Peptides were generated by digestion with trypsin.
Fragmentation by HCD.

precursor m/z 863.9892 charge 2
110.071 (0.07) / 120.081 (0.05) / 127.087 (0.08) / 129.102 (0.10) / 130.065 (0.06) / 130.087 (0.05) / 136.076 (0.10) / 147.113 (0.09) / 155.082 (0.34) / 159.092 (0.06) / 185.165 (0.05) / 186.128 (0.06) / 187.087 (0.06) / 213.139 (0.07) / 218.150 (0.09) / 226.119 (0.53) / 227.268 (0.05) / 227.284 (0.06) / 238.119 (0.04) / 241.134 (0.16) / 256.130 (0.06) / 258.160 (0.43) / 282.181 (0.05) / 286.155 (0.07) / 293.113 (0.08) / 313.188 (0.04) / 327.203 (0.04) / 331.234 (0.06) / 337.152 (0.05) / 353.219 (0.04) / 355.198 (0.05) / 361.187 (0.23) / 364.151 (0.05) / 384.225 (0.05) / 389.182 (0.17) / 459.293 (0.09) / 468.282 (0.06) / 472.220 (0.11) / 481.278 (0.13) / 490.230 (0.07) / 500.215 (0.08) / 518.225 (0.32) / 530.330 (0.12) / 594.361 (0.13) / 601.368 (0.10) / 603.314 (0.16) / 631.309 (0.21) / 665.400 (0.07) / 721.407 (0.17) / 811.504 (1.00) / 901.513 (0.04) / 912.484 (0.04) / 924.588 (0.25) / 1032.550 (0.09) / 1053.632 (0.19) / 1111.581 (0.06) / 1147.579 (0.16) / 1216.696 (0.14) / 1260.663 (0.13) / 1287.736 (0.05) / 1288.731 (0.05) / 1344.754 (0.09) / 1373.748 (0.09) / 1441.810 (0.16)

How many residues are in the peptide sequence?
Length: 17 residues.

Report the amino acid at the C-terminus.
Residue: lysine (K).

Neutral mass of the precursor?
In daltons, 1725.964, from (m/z − 1.00728) × 2.

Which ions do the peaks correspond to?
147.11 = y1 +K, 218.15 = y2 +A, 331.23 = y3 +L, 459.29 = y5 +GA, 530.33 = y6 +A, 601.37 = y7 +A, 811.50 = y9 +PL, 924.59 = y10 +L, 1053.63 = y11 +E, 1216.70 = y12 +Y, 1287.74 = y13 +A, 1344.75 = y14 +G, 1441.81 = y15 +P, 721.41 = y15++, 286.16 = b2 +WV, 129.10 = y1-H2O, 130.09 = y1-NH3, 258.16 = a2, 127.09 = internal PG-CO, 155.08 = internal PG, 226.12 = internal PGA, 282.18 = internal PLA, 293.11 = internal YE, 313.19 = internal LAAG, 353.22 = internal PLAA, 364.15 = internal AYE, 389.18 = internal PGAY, 481.28 = internal PLAAGA, 518.23 = internal PGAYE, 631.31 = internal PGAYEL, 136.08 = immonium Y, 159.09 = immonium W, 1288.73 = y13 isotope

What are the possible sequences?
WVPGAYELPLAAGALAK
Confidence: probable

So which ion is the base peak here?
Peak m/z 811.504 -> y9: the last 9 residues (PLAAGALAK), charge 1+.